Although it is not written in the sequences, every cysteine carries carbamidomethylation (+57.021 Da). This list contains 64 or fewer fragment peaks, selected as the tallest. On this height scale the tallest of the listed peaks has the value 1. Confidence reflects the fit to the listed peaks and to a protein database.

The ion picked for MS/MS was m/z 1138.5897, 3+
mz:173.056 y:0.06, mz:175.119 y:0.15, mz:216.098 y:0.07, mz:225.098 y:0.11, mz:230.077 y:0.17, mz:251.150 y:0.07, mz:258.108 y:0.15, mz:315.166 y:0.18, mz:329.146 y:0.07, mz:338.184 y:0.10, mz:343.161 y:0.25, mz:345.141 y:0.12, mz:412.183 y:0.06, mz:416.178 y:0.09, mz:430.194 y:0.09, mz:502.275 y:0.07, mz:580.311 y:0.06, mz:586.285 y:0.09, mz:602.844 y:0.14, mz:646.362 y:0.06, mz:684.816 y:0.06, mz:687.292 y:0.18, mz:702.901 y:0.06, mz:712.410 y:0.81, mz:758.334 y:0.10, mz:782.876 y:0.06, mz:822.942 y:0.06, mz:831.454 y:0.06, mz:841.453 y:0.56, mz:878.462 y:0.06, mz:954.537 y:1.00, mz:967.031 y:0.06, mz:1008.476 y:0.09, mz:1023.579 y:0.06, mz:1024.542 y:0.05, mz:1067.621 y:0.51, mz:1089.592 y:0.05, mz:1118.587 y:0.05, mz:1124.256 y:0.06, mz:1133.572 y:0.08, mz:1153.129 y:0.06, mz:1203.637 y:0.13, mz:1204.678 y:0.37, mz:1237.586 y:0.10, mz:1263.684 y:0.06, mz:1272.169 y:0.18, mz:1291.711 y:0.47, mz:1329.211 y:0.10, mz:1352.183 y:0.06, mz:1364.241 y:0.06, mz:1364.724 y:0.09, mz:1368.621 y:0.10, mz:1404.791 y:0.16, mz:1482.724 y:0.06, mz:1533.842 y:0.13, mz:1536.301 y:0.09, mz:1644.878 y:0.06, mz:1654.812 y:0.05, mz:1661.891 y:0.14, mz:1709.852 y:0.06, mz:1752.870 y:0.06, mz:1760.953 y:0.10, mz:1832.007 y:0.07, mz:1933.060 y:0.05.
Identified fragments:
- y(1), 175.119
- y(5), 502.275
- y(7), 712.410
- y(8), 841.453
- y(9), 954.537
- y(10), 1067.621
- y(11), 1204.678
- y(11)^2, 602.844
- y(12), 1291.711
- y(12)^2, 646.362
- y(13), 1404.791
- y(13)^2, 702.901
- y(14), 1533.842
- y(15), 1661.891
- y(15)^2, 831.454
- y(16), 1760.953
- y(17), 1832.007
- y(18), 1933.060
- y(18)^2, 967.031
- y(19)^2, 1023.579
- y(21)^2, 1153.129
- y(22)^2, 1203.637
- y(23)^2, 1272.169
- y(25)^2, 1364.241
- y(28)^2, 1536.301
- y(28)^3, 1024.542
- b(1), 173.056
- b(2), 230.077
- b(3), 343.161
- b(4), 430.194
- b(6), 687.292
- b(7), 758.334
- b(9), 1008.476
- b(11), 1237.586
- b(12), 1368.621
- b(12)^2, 684.816
- b(16), 1752.870
- y(15)-NH3, 1644.878
- y(15)-NH3^2, 822.942
- b(4)-H2O, 412.183
- b(14)-H2O^2, 782.876
- a(3), 315.166
- int SQ, 216.098
- int SH, 225.098
- int LH, 251.150
- int QE, 258.108
- int QEA, 329.146
- int ISH, 338.184
- int SQE, 345.141
- int SQEA, 416.178
Rank 1: [Carbamyl]-EGISQEALHTQMLTAVQEISHLIEPLANAAR, probability 99%
Modified residues: carbamylation on the N-terminus; Monoisotopic mass: 3412.7409 Da; Error: +1.9 ppm; Bonds covered: 25 of 30; Source protein: Talin-1 (TLN1, Q9Y490); Location: 1691-1721; Protein's organism: Homo sapiens; Observed mass: 3412.747 Da; Stretches of unproven order: Q5-E6, P25-L26, A27-A30

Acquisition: The specimen is from Homo sapiens. Conditions of this sample: clinical group: histologically normal; time: adult; material: CD4+ T cells; extract: basic reversed-phase peptide fractionation; method: basic reversed-phase fractionation, LTQ Orbitrap Elite; fraction: 02. The digest was prepared with trypsin. How were the ions fragmented? By HCD.